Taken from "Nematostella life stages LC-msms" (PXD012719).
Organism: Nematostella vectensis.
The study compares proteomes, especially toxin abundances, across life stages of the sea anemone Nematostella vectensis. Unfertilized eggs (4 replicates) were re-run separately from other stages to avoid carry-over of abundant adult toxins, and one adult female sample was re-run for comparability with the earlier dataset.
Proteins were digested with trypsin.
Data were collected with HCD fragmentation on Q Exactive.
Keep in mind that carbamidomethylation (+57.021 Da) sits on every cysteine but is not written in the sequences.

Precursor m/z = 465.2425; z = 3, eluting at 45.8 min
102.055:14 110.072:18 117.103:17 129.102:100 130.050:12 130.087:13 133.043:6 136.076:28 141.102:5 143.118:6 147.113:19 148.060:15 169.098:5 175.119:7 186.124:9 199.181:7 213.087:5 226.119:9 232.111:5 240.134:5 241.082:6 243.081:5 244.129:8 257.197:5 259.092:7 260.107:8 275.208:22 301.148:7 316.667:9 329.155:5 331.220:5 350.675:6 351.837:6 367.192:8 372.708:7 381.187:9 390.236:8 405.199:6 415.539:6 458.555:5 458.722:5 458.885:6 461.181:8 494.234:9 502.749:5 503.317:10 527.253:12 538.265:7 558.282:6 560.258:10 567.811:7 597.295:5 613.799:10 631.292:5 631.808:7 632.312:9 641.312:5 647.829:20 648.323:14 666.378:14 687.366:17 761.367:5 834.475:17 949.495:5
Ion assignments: 129.102 is y1-H2O | 130.087 is y1-NH3 | 133.043 is imm. C(cam) | 136.076 is imm. Y | 147.113 is y1 | 232.111 is a2 | 257.197 is y2-H2O | 260.107 is b2 | 275.208 is y2 | 301.148 is int. GKD | 329.155 is b6 2+ | 390.236 is y3 | 461.181 is int. CGKD | 494.234 is b9-NH3 2+ | 502.749 is b9 2+ | 503.317 is y4 | 567.811 is y10 2+ | 647.829 is y11 2+ | 666.378 is y5 | 834.475 is y7 | 949.495 is y8
Ranked matches:
- VCGKDPAYLDKK: 99%
PTMs: only the fixed ones
Chemical formula: C61H100N16O19S
Calculated mass: 1392.7071 Da
Share of listed intensity explained: 48%
Cleavages seen: 10 of 11
Protein match: Choline transporter-like protein (NEMVEDRAFT_v1g241158, A7RWE1)
Position in protein: 68-79
Neutral mass: 1392.706 Da
Stretches of unproven order: G3-K4